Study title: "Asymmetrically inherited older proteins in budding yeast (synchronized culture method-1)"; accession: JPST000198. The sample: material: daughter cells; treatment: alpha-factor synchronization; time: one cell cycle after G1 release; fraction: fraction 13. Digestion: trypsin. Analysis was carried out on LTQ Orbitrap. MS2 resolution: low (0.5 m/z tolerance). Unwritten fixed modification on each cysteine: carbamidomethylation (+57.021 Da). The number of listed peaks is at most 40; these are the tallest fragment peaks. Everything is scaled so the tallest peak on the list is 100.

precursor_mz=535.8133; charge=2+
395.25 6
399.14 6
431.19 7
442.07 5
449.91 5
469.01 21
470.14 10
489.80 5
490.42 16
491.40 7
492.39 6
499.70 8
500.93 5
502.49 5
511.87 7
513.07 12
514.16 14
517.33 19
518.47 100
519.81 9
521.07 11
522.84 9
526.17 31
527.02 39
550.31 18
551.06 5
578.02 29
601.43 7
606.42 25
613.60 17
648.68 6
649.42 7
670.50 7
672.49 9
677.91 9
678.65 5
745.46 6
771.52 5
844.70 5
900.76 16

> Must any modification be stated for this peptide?
Yes, the peptide is modified: a heavy SILAC label on K10.

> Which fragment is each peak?
mz,ion
514.16,y4
601.43,y5
672.49,y6
771.52,y7
900.76,y8
399.14,b4
670.50,b7
527.02,precursor-H2O²⁺

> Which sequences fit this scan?
AVEVASLFTK[Label:13C(6)], probability 0.99

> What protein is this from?
N-terminal acetyltransferase A complex subunit NAT1 (NAT1, P12945), residues 471 to 480.

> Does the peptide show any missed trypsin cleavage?
No missed sites.

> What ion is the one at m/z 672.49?
The ion observed at m/z 672.49 is y6. It represents the last 6 residues (ASLFTK), charge 1+.

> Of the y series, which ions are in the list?
y4, y5, y6, y7 and y8.